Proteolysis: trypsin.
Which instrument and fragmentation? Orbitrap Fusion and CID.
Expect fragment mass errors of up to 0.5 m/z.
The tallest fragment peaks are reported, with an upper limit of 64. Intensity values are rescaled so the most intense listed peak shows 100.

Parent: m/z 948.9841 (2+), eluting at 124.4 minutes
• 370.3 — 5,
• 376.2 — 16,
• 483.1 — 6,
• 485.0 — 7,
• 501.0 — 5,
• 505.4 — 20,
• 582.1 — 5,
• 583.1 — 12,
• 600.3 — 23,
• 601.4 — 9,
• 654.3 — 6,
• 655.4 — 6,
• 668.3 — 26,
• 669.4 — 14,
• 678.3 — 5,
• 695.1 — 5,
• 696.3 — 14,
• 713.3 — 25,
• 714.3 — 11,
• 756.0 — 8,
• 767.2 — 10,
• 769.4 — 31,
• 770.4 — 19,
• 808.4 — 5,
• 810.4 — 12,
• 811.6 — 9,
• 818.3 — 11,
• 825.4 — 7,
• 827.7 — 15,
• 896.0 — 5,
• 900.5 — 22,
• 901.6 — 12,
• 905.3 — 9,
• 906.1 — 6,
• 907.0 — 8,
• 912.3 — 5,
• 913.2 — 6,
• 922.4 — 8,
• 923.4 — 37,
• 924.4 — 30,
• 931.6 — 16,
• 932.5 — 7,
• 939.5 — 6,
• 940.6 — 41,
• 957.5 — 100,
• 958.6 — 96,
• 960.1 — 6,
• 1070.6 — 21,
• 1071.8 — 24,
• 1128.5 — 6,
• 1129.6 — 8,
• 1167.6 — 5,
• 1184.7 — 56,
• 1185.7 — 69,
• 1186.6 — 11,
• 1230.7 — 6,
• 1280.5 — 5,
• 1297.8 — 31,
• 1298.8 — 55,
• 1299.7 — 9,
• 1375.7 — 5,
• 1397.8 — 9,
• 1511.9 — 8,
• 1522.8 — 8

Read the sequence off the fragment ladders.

The uncharged mass of the precursor at m/z 948.9841 (2+) is 1895.954 Da.

Take water plus a proton (19.018) as the start and read the y series from the C-terminus:
y1 376.2: +357.2 = K(+229.16)
y2 505.4: +129.2 = E
y3 668.3: +162.9 = Y
y4 769.4: +101.1 = T
y5 900.5: +131.1 = M
y6 957.5: +57.0 = G
y7 1070.6: +113.1 = L/I
y8 1184.7: +114.1 = N
y9 1297.8: +113.1 = L/I
Delta (MH+ - last y): 599.2 = a gap of unknown composition

Start at 1.007 (a proton) and follow the b series from the N-terminus:
b 600.3: +599.3 = a gap of unknown composition
b 713.3: +113.0 = L/I
b 1128.5: +415.2 = a gap of unknown composition

So far the sequence reads {599.3}LNLGMTYEK[TMT6plex], with masses in place of the unread parts. L = Leu or Ile.

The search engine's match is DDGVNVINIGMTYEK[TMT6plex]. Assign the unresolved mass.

The gap of 599.3 is DDGVNV, calculated 599.255.
The whole peptide comes to 1895.950 Da, against 1895.954 measured.

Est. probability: 0.99
Peak assignments:
| m/z | ion |
|---|---|
| 376.2 | y_1 |
| 483.1 | b_5-H2O |
| 505.4 | y_2 |
| 582.1 | b_6-H2O |
| 583.1 | b_6-NH3 |
| 600.3 | b_6 |
| 601.4 | b_6 13C |
| 668.3 | y_3 |
| 669.4 | y_3 13C |
| 696.3 | b_7-NH3 |
| 713.3 | b_7 |
| 714.3 | b_7 13C |
| 756.0 | y_11(2+) |
| 769.4 | y_4 |
| 770.4 | y_4 13C |
| 810.4 | b_8-NH3 |
| 900.5 | y_5 |
| 901.6 | y_5 13C |
| 922.4 | b_9-H2O |
| 939.5 | y_6-H2O |
| 957.5 | y_6 |
| 1070.6 | y_7 |
| 1128.5 | b_11 |
| 1167.6 | y_8-NH3 |
| 1184.7 | y_8 |
| 1297.8 | y_9 |
| 1375.7 | b_13-NH3 |